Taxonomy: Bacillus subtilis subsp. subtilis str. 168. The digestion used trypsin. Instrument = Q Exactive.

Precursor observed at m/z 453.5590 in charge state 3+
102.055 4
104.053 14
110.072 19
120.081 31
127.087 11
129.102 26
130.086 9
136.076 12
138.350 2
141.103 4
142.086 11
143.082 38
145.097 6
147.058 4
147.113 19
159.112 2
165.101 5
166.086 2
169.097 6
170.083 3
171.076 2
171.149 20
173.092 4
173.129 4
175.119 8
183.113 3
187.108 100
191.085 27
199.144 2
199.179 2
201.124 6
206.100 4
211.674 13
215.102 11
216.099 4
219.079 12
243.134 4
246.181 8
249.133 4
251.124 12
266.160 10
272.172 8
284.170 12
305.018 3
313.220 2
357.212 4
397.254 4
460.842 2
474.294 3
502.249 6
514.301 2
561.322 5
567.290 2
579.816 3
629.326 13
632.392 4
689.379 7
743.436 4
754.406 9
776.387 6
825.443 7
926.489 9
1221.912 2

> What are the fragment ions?
  147.113 y1 +K
  284.170 y2 +H
  397.254 y3 +L
  754.406 y6 +DEL
  825.443 y7 +A
  926.489 y8 +T
  215.102 b2 +DV
  129.102 y1-H2O
  130.086 y1-NH3
  266.160 y2-H2O
  187.108 a2
  102.055 Imm-E
  104.053 Imm-M
  110.072 Imm-H

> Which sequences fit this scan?
DVSMTADELLHK
Reliability: confident, 99%

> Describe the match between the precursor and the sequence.
Expected m/z 453.5589; deviation +0.3 ppm.